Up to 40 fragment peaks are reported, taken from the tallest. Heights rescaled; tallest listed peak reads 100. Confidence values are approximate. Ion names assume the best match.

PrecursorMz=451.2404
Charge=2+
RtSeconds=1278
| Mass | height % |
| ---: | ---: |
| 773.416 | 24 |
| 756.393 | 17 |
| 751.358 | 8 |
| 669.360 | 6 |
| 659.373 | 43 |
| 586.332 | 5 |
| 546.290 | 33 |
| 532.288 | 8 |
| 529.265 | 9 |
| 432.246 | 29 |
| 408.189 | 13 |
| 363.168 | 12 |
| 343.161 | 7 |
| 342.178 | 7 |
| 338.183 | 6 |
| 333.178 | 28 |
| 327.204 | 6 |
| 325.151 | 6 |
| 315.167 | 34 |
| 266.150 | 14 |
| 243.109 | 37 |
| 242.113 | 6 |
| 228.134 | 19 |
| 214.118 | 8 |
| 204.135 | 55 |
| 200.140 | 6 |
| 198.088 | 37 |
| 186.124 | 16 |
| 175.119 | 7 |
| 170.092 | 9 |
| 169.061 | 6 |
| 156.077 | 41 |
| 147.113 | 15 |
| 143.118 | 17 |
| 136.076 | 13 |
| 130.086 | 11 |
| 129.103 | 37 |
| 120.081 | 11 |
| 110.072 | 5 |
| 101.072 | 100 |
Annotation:
147.113: y1
204.135: y2
333.178: y3
432.246: y4
546.290: y5
659.373: y6
773.416: y7
243.109: b2
129.103: y1-H2O
130.086: y1-NH3
186.124: y2-H2O
315.167: y3-H2O
529.265: y5-NH3
756.393: y7-NH3
338.183: b3-H2O
101.072: a1
200.140: NL-CO internal
214.118: NV internal
228.134: NL internal
325.151: NVE-H2O internal
327.204: LNV internal
342.178: NLN internal
343.161: NVE internal
Leading candidate: (cam)-ANLNVEGK [85%]
Molecular formula: C37H64N12O14
Calculated monoisotopic mass: 900.4665 Da
Precursor error: -0.3 ppm
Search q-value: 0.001
From protein: Succinate-semialdehyde dehydrogenase (NAD(P)+) (sucD, Q185L7)
Species: Clostridioides difficile
Neutral mass: 900.466 Da

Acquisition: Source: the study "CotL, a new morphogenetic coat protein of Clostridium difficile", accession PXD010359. Taxon: Clostridioides difficile 630. The sample: strain: 630; material: spores; extract: total spore proteins, urea 8 M. The sample was digested using trypsin. MS/MS on Q Exactive HF, fragmentation by HCD.